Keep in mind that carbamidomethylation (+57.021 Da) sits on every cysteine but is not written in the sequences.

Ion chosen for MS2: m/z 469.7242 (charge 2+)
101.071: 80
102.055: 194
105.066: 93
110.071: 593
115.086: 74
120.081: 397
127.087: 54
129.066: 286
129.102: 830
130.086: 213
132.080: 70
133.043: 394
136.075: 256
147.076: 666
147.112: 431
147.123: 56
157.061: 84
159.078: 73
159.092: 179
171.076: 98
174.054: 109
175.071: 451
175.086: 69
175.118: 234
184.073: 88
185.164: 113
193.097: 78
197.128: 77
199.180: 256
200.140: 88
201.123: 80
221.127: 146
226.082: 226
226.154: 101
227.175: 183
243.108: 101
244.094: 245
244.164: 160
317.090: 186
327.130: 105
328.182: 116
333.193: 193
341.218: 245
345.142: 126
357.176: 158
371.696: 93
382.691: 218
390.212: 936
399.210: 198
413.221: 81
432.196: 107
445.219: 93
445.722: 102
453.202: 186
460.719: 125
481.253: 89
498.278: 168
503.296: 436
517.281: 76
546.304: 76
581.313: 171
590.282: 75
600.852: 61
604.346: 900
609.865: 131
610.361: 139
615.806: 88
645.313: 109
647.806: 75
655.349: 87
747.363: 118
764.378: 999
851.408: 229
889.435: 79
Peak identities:
129.10 y(1)-H2O
130.09 y(1)-NH3
133.04 immonium C(cam)
147.08 a(2)
147.11 y(1)
157.06 b(2)-H2O
159.09 immonium W
175.07 b(2)
317.09 b(3)-H2O
333.19 y(2)
382.69 y(6)++
390.21 y(3)
460.72 prec-H2O++
503.30 y(4)
604.35 y(5)
764.38 y(6)
851.41 y(7)
Proposed peptide: SSCTIGWK
Probability correct: 99%
Modified residues: only the fixed ones | Error: +1.2 ppm | Intensity explained: 49% | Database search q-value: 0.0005 | Protein: Titin (Ttn, A2ASS6) | Location: 21687-21694 | Organism: Mus musculus | Order not fixed by the main ion series: none

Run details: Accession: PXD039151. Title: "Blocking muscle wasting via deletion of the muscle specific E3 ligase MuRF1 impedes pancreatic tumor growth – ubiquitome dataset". Biological source: Mus musculus. Sample conditions: material: tibialis anterior muscle (pooled); extract: diGly (K-ε-GG) ubiquitin remnant peptide enrichment. The digest was prepared with trypsin. The fragmentation method was HCD, and the measurements were made on Orbitrap Fusion Lumos.